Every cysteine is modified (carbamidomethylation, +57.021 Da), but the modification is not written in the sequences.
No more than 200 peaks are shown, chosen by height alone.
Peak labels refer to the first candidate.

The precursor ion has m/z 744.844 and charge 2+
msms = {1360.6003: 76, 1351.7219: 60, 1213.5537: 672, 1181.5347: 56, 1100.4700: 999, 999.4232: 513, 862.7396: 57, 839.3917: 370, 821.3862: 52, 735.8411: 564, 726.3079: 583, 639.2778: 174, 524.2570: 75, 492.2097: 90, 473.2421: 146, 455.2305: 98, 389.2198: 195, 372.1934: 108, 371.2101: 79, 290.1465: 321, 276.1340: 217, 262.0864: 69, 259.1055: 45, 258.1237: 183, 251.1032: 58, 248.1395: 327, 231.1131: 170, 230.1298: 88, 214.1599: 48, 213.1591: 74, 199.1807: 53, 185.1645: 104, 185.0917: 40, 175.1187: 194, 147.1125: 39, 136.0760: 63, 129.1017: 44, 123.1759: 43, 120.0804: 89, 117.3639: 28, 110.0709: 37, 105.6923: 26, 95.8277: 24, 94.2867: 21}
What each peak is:
- y1 +R, 175.1187
- y2 +D, 290.1465
- y4 +SD, 492.2097
- y5 +F, 639.2778
- y6 +S, 726.3079
- y7 +L, 839.3917
- y8 +C, 999.4232
- y9 +T, 1100.4700
- y10 +I, 1213.5537
- b2 +QF, 276.1340
- b3 +I, 389.2198
- y7-H2O, 821.3862
- b2-H2O, 258.1237
- b2-NH3, 259.1055
- b3-H2O, 371.2101
- b3-NH3, 372.1934
- b4-NH3, 473.2421
- b10-H2O, 1181.5347
- a2, 248.1395
- precursor-H2O²⁺, 735.8411
- int(TC), 262.0864
- immonium F, 120.0804
Candidate: QFITCLSFSDDR, 0.99
Modifications: only the fixed ones
Chemical formula: C64H97N17O22S
Calculated monoisotopic mass: 1487.6715 Da
Cleavages seen: 9 of 11
Protein: Eukaryotic translation initiation factor 3 subunit I (TGME49_289830, A0A125YIM1)
Residues: 191-202
Protein's organism: Toxoplasma gondii
Precursor neutral mass: 1487.673 Da
Stretches of unproven order: Q1-F2, S9-D10

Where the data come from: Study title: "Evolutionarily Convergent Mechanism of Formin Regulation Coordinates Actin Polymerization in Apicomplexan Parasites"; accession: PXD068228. The sample analysed here came from Toxoplasma gondii ME49. Experimental condition: strain: ME49; extract: in-gel tryptic digest. Protease: trypsin. Measured on Orbitrap Eclipse.